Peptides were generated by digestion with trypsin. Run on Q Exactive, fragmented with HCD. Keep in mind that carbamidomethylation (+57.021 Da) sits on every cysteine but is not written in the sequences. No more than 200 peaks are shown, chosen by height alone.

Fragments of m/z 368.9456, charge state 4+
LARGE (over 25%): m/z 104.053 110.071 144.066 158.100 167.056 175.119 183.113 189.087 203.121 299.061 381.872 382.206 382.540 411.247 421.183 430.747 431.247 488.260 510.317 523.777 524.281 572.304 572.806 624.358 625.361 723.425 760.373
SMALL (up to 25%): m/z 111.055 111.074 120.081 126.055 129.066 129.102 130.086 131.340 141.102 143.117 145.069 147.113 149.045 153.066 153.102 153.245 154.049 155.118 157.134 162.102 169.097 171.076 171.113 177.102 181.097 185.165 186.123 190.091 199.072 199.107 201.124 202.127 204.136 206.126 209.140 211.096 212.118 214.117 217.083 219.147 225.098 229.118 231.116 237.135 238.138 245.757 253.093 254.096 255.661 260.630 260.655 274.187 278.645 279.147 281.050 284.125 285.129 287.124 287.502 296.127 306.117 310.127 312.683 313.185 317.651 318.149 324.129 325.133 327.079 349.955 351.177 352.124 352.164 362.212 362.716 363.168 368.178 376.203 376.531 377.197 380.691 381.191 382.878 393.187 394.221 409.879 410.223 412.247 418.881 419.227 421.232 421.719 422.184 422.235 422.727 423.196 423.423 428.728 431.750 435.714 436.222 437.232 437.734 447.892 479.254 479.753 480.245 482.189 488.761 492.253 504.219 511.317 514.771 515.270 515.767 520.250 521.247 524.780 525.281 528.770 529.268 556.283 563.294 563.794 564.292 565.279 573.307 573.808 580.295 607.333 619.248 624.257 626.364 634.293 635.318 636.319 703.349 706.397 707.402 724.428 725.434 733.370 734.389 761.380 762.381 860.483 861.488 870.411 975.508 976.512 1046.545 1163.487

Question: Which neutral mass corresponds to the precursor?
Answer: Result 1471.753 Da; calc: (m/z − 1.00728) × 4.

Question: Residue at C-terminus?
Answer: R, that is, arginine.

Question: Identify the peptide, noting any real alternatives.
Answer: LDTPADHVNVHVR, 99%

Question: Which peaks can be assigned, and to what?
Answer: H immonium at 110.071 | H immonium M+1 at 111.074 | int(PA-CO) at 141.102 | int(PA) at 169.097 | int(TP-CO) at 171.113 | y1 at 175.119 | int(TP-H2O) at 181.097 | int(VN-CO) at 186.123 | int(DT-CO) at 189.087 | int(DT-CO) M+1 at 190.091 | int(DT-H2O) at 199.072 | int(TP) at 199.107 | a2 at 201.124 | a2 M+1 at 202.127 | y3 2+ at 206.126 | int(HV-CO) at 209.140 | int(VN) at 214.117 | int(DT) at 217.083 | int(DH-CO) at 225.098 | b2 at 229.118 | int(HV) at 237.135 | int(HV) M+1 at 238.138 | int(DH) at 253.093 | int(DH) M+1 at 254.096 | y4 2+ at 255.661 | y2 at 274.187 | int(PAD) at 284.125 | int(PAD) M+1 at 285.129 | y7 3+ at 287.502 | y5 2+ at 312.683 | int(VNV) at 313.185 | int(ADH) at 324.129 | int(ADH) M+1 at 325.133 | int(HVN) at 351.177 | int(DHV) at 352.164 | y6 2+ at 362.212 | y6 2+ M+1 at 362.716 | y10 3+ at 381.872 | y10 3+ M+1 at 382.206 | y10 3+ M+2 at 382.540 | y10 3+ M+3 at 382.878 | y3-NH3 at 394.221 | y3 at 411.247 | y3 M+1 at 412.247 | int(PADH) at 421.183 | int(PADH) M+1 at 422.184 | int(ADHV) at 423.196 | y7 2+ at 430.747 | y7 2+ M+1 at 431.247 | y7 2+ M+2 at 431.750 | y8-H2O 2+ at 479.254 | y8-H2O 2+ M+1 at 479.753 | b5-H2O at 480.245 | y8 2+ at 488.260 | y8 2+ M+1 at 488.761 | y4 at 510.317 | y4 M+1 at 511.317 | y9-H2O 2+ at 514.771 | y9-H2O 2+ M+1 at 515.270 | y9-H2O 2+ M+2 at 515.767 | int(PADHV) at 520.250 | y9 2+ at 523.777 | y9 2+ M+1 at 524.281 | y9 2+ M+2 at 524.780 | y9 2+ M+3 at 525.281 | y10-H2O 2+ at 563.294 | y10-NH3 2+ at 563.794 | y10-NH3 2+ M+1 at 564.292 | y10 2+ at 572.304 | y10 2+ M+1 at 572.806 | y10 2+ M+2 at 573.307 | y10 2+ M+3 at 573.808 | y5-NH3 at 607.333 | y5 at 624.358 | y5 M+1 at 625.361 | y5 M+2 at 626.364 | int(PADHVN) at 634.293 | y6-NH3 at 706.397 | y6-NH3 M+1 at 707.402 | y6 at 723.425 | y6 M+1 at 724.428 | y6 M+2 at 725.434 | y7 at 860.483 | y7 M+1 at 861.488 | y8 at 975.508 | y8 M+1 at 976.512 | y9 at 1046.545
Probable co-eluting peptide: MVIGFHGSAGK, charge 3, m/z 368.53; its peaks: y1 at 147.113 | y2 at 204.136 | b2 at 231.116 | y5 at 419.227 | y6 at 556.283 | y7 at 703.349 | y8 at 760.373